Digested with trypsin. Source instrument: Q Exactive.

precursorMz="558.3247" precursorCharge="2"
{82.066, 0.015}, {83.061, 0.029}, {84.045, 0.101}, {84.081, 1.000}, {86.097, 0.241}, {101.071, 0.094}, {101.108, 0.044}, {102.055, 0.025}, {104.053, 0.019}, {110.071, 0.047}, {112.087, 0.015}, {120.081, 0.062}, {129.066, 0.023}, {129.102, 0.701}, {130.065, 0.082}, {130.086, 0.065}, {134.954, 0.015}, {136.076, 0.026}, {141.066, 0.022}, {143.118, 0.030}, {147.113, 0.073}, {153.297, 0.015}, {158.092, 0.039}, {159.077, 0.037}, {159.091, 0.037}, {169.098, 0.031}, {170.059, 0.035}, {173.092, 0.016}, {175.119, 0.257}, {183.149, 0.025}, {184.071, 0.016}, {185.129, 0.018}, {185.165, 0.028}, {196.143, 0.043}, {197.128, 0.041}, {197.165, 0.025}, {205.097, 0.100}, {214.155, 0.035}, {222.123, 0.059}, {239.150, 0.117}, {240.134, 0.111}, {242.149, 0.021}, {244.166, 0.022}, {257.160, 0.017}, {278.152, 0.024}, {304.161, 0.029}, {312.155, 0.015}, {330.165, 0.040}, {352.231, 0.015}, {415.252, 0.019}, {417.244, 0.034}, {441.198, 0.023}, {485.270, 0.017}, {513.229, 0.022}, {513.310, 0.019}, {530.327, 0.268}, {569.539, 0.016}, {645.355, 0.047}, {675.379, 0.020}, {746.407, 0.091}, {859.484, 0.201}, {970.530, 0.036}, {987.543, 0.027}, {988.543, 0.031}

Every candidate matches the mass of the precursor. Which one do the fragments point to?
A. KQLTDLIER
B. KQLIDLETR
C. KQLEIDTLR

Answer: A

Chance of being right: 99%
Peak identities: 84.081 [immonium K-NH3], 530.327 [y4], 175.119 [y1], 86.097 [immonium L/I], 859.484 [y7], 239.150 [b2-H2O], 240.134 [b2-NH3], 84.045 [immonium E-H2O], 101.071 [immonium Q], 746.407 [y6], 645.355 [y5], 101.108 [a1], 330.165 [int. LTD], 158.092 [y1-NH3], 417.244 [y3], 988.543 [y8 M+1], 304.161 [y2], 987.543 [y8], 102.055 [immonium E], 485.270 [y8-H2O^2], 257.160 [b2], 312.155 [int. LTD-H2O], 112.087 [immonium R-NH3], 352.231 [b3-H2O]